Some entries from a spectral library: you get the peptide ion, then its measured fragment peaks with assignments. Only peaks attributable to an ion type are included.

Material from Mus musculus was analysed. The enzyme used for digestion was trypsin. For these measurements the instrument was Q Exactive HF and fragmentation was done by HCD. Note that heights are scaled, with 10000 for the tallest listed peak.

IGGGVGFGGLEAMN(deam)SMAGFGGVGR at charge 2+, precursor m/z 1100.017
120.080 / 2588 <imm(F)>
171.111 / 656 <b2>
175.118 / 2242 <y1>
228.132 / 419 <b3>
232.139 / 2079 <y2>
257.158 / 617 <a4>
271.138 / 3701 <internal GGGV>
285.154 / 1792 <b4>
319.139 / 374 <internal GFGG>
331.206 / 461 <y3>
388.226 / 609 <y4>
445.248 / 2600 <y5>
570.299 / 358 <b7-H2O>
592.313 / 1353 <y6>
627.322 / 348 <b8-H2O>
649.336 / 2739 <y7>
684.350 / 425 <b9-H2O>
720.376 / 2191 <y8>
797.421 / 551 <b10-H2O>
851.415 / 1740 <y9>
938.444 / 10000 <y10>
1036.436 / 548 <y11-NH3>
1053.473 / 7461 <y11>
1184.516 / 3801 <y12>
1255.543 / 4863 <y13>
1366.598 / 525 <y14-H2O>
1384.582 / 3521 <y14>
1497.659 / 1257 <y15>
1554.700 / 1780 <y16>
1611.712 / 3984 <y17>
1758.794 / 1204 <y18>
1815.825 / 2471 <y19>
Reliability: firm, 99%

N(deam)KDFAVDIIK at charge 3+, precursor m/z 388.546
120.080 / 10000 <imm(F)>
129.102 / 3430 <y1-H2O>
130.086 / 2369 <y1-NH3>
147.112 / 3826 <y1>
171.076 / 199 <b3-H2O²⁺>
187.143 / 232 <y3²⁺>
201.123 / 2231 <internal DI-CO>
229.117 / 1449 <internal DI>
235.106 / 417 <internal DF-CO>
242.184 / 277 <y2-H2O>
244.129 / 703 <b2>
260.196 / 2338 <y2>
263.101 / 277 <internal DF>
286.139 / 191 <internal AVD>
328.186 / 345 <internal VDI>
341.141 / 323 <b3-H2O>
359.156 / 728 <b3>
478.230 / 253 <a4>
488.305 / 2827 <y4>
506.223 / 344 <b4>
577.258 / 425 <b5>
587.372 / 739 <y5>
Reliability: firm, 99%

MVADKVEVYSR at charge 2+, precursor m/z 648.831
136.075 / 430 <imm(Y)>
175.118 / 1860 <y1>
203.120 / 10000 <a2>
231.115 / 4069 <b2>
245.126 / 198 <y2-NH3>
262.151 / 223 <y2>
286.138 / 214 <internal VAD>
302.153 / 648 <b3>
315.164 / 403 <internal ADK>
414.231 / 299 <internal VADK>
417.179 / 349 <b4>
425.211 / 701 <y3>
440.744 / 416 <y7²⁺>
524.281 / 1984 <y4>
533.779 / 1193 <y9²⁺>
583.308 / 284 <y10²⁺>
644.337 / 278 <b6>
653.321 / 4809 <y5>
752.390 / 4561 <y6>
880.483 / 2130 <y7>
995.513 / 2695 <y8>
1048.529 / 277 <y9-H2O>
1066.546 / 4946 <y9>
1165.605 / 643 <y10>
Reliability: firm, 99%

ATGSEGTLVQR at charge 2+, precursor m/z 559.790
145.096 / 2176 <a2>
155.081 / 1436 <b2-H2O>
157.108 / 424 <y1-H2O>
158.091 / 1999 <y1-NH3>
173.091 / 1987 <b2>
175.118 / 10000 <y1>
212.101 / 1320 <b3-H2O>
254.149 / 3425 <internal GTL-H2O>
272.159 / 1972 <internal GTL>
402.246 / 623 <y3>
515.328 / 3055 <y4>
616.369 / 462 <y5>
673.395 / 3972 <y6>
802.430 / 1246 <y7>
889.454 / 633 <y8>
946.486 / 3544 <y9>
Reliability: firm, 99%

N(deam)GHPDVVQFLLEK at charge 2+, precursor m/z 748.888
120.080 / 10000 <imm(F)>
129.102 / 6816 <y1-H2O>
130.086 / 2957 <y1-NH3>
147.112 / 5718 <y1>
195.088 / 726 <internal GH>
199.180 / 1570 <internal LL-CO>
213.086 / 909 <internal PD>
215.138 / 979 <internal LE-CO>
227.173 / 703 <internal LL>
228.133 / 1007 <internal VQ>
233.165 / 682 <internal FL-CO>
243.133 / 991 <internal LE>
258.145 / 3201 <y2-H2O>
261.159 / 436 <internal FL>
276.154 / 2188 <y2>
282.118 / 7354 <a3>
310.113 / 8818 <b3>
312.155 / 905 <internal PDV>
371.231 / 540 <y3-H2O>
389.234 / 1788 <y3>
411.218 / 561 <internal PDVV>
498.227 / 783 <b9²⁺>
502.318 / 905 <y4>
522.196 / 524 <b5>
621.258 / 1813 <b6>
686.343 / 765 <internal PDVVQF>
720.324 / 778 <b7>
848.385 / 2115 <b8>
975.581 / 541 <y8>
995.444 / 2908 <b9>
1108.548 / 979 <b10>
1187.659 / 6597 <y10>
Reliability: good, 95%